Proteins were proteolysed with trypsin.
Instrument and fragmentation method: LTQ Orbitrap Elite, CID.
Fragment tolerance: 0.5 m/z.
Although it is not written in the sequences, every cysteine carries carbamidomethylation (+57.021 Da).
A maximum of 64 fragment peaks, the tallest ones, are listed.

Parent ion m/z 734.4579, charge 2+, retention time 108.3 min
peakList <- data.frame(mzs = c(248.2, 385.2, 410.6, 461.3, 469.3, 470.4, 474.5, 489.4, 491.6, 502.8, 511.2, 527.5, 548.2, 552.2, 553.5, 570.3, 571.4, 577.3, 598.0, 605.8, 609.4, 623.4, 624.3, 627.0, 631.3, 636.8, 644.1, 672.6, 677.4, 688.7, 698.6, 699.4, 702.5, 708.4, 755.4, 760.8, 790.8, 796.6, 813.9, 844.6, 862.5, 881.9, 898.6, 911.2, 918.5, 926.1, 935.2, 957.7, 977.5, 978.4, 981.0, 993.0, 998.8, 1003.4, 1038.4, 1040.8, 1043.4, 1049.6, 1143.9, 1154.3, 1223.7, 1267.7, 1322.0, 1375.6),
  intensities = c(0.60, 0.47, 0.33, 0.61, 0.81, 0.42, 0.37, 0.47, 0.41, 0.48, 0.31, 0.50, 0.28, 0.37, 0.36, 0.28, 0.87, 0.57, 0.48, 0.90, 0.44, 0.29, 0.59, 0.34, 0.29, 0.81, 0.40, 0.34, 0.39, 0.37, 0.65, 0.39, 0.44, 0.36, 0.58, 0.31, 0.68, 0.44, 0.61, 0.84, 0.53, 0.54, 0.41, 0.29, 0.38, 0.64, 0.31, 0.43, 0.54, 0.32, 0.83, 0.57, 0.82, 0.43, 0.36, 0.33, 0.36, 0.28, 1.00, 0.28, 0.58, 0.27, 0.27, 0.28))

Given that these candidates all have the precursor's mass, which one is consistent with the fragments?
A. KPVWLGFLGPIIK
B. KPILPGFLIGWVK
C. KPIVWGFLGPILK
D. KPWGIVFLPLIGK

A fits best. Matches among the b and y ions: 10 for A, 3 for B, 7 for C and 4 for D.

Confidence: 99%
What each peak is: {"1143.9": "y(10)", "844.6": "y(8)", "998.8": "b(9)", "624.3": "b(5)", "527.5": "y(5)", "957.7": "y(9)", "511.2": "b(4)", "623.4": "y(6)-NH3", "1322.0": "b(12)"}